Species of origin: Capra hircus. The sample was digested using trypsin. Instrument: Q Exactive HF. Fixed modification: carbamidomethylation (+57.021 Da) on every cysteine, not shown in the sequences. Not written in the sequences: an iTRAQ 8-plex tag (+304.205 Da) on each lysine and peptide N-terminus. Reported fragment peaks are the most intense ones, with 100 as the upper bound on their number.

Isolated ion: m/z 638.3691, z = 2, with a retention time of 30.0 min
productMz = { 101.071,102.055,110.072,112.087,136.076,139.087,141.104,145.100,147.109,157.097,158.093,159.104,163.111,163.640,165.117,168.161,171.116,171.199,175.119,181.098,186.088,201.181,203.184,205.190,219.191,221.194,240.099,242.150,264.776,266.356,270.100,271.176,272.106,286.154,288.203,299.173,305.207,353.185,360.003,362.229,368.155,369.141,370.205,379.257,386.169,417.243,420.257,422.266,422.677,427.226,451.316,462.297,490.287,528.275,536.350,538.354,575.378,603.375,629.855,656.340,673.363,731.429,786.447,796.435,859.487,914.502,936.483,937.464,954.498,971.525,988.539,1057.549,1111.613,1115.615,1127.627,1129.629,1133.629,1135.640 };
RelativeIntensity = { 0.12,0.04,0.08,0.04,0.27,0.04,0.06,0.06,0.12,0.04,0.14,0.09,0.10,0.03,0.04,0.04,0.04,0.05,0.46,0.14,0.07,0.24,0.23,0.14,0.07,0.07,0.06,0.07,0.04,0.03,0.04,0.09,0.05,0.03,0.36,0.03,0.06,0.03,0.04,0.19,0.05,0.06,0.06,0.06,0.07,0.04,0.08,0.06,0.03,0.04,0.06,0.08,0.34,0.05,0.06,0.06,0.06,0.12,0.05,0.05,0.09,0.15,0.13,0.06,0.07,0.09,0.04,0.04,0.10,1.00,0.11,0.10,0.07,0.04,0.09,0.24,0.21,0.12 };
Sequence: GQLQQELR (prob. 99%)
PTMs: only the fixed ones
Molecular formula: C47[13C]7H94N17[15N]O17
Calculated mass: 1274.7250 Da
Mass error: -1.0 ppm
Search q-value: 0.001
Precursor neutral mass: 1274.724 Da
Peak labels:
- 101.071: imm. Q
- 102.055: imm. E
- 112.087: imm. R-NH3
- 158.093: y1-NH3
- 175.119: y1
- 242.150: internal QL
- 271.176: y2-NH3
- 288.203: y2
- 362.229: b1
- 368.155: internal QQE-H2O
- 370.205: internal QLQ
- 386.169: internal QQE
- 417.243: y3
- 462.297: a2
- 490.287: b2
- 528.275: y4-NH3
- 575.378: a3
- 603.375: b3
- 629.855: parent-NH3(2+)
- 656.340: y5-NH3
- 673.363: y5
- 731.429: b4
- 786.447: y6
- 859.487: b5
- 914.502: y7
- 971.525: b6-NH3
- 988.539: b6